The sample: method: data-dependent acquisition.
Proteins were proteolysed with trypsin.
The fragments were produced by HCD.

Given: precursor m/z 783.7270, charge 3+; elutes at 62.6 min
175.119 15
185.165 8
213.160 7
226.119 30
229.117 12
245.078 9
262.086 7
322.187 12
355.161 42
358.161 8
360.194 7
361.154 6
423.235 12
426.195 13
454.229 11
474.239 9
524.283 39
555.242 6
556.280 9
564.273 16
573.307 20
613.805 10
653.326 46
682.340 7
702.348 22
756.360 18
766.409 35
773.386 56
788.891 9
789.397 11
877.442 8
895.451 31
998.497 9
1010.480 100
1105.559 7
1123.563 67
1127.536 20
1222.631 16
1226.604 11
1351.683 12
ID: VLM(ox)NVEAPQEVIDELETTFR
Chance of being right: 0.99
Close rivals: none close
Modifications: oxidation on M3; Chemical formula: C102H165N25O36S; Cleavages seen: 17 of 19; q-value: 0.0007; Neutral mass: 2348.159 Da; Termini: one end was not made by the enzyme; Order not fixed by the main ion series: V1-L2, P8-Q9
Annotation: y1 (175.12), y2 (322.19), y3 (423.24), y4 (524.28), y5 (653.33), y6 (766.41), y7 (895.45), y8 (1010.48), y9 (1123.56), y10 (1222.63), y11 (1351.68), y13^2 (788.89), b2 (213.16), b3 (360.19), b4 (474.24), b5 (573.31), b6 (702.35), b7 (773.39), b9 (998.50), b10 (1127.54), b11 (1226.60), y7-H2O (877.44), y9-H2O (1105.56), b5-NH3 (556.28), b7-NH3 (756.36), a2 (185.17), int PQ (226.12), int VE (229.12), int DE (245.08), int M(ox)N (262.09), int PQE (355.16), int IDE (358.16), int M(ox)NV (361.15), int EAPQ (426.20), int PQEV (454.23), int PQEVID (682.34), y13^2 iso1 (789.40)